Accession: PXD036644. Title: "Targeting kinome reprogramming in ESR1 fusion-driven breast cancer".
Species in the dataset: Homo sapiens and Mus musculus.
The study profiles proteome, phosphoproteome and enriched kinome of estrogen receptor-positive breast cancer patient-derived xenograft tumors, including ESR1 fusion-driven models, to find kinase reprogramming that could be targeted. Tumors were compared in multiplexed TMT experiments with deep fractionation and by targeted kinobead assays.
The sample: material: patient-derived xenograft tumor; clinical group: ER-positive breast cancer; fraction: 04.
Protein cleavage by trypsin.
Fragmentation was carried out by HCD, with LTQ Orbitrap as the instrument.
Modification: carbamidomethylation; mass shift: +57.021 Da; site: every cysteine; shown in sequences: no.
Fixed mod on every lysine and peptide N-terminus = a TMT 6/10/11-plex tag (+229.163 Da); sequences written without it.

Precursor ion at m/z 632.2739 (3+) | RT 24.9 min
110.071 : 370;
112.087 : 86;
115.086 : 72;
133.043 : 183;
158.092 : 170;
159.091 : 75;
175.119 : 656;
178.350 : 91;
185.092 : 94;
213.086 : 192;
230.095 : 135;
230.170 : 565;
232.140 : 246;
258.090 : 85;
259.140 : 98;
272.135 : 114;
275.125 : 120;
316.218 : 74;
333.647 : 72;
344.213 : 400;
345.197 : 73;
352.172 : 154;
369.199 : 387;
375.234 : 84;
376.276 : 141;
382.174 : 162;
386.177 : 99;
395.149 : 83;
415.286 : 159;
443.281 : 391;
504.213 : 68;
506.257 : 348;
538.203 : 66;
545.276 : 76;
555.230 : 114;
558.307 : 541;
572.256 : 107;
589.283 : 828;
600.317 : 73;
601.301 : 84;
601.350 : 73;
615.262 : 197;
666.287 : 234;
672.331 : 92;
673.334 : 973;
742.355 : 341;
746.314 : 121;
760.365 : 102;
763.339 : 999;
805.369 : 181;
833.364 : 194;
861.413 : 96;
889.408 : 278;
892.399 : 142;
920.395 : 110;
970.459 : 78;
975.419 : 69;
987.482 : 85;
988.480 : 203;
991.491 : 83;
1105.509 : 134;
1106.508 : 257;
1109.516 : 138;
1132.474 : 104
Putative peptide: NVDDCSPDPCHHGR
Confidence: confident
Elemental formula: C72[13C]4H116N25[15N]O27S2 | Calculated mass: 1893.8049 Da | Mass error: -2.7 ppm | Bonds covered: 12 of 13 | Observed mass: 1893.800 Da | Residues the ladder does not order: P7-D8
Peak assignments: H immonium at 110.071; R-NH3 immonium at 112.087; C(cam) immonium at 133.043; y1-NH3 at 158.092; y1 at 175.119; int. SP at 185.092; int. PD at 213.086; int. PC-CO at 230.095; whole tag at 230.170; y2 at 232.140; int. PC at 258.090; int. HH at 275.125; a1 at 316.218; y5++ at 333.647; b1 at 344.213; y3-NH3 at 352.172; y3 at 369.199; y6++ at 382.174; int. PCH at 395.149; a2 at 415.286; b2 at 443.281; y4 at 506.257; b3 at 558.307; y5 at 666.287; b4 at 673.334; y6-NH3 at 746.314; y6 at 763.339; a5 at 805.369; b5 at 833.364; a6 at 892.399; b6 at 920.395; y8 at 975.419; b8 at 1132.474